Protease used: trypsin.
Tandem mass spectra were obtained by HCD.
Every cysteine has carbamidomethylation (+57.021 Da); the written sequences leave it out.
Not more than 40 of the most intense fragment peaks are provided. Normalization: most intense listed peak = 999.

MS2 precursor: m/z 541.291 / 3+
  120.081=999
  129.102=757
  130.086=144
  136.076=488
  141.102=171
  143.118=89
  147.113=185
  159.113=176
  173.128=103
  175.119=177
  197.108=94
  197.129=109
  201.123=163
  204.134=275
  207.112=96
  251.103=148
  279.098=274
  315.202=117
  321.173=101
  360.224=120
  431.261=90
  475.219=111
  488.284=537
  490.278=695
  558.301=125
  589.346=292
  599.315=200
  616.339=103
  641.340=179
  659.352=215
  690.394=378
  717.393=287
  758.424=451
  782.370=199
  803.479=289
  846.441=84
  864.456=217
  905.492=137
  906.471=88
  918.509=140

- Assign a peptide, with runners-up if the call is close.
  1. KPANFTVFTQGAGVGK [highly likely]

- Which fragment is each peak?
  147.11 [y1], 204.13 [y2], 360.22 [y4], 431.26 [y5], 488.28 [y6], 616.34 [y7], 717.39 [y8], 864.46 [y9], 558.30 [b5], 659.35 [b6], 758.42 [b7], 905.49 [b8], 129.10 [y1-H2O], 130.09 [y1-NH3], 599.32 [y7-NH3], 846.44 [y9-H2O], 641.34 [b6-H2O], 321.17 [b6-H2O²⁺], 173.13 [int. TV-CO], 201.12 [int. TV], 120.08 [imm. F]

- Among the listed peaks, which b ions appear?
  b5, b6, b7 and b8.

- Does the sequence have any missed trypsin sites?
  No, none.

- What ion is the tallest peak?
  m/z 120.081 represents imm. F, namely the immonium ion of phenylalanine.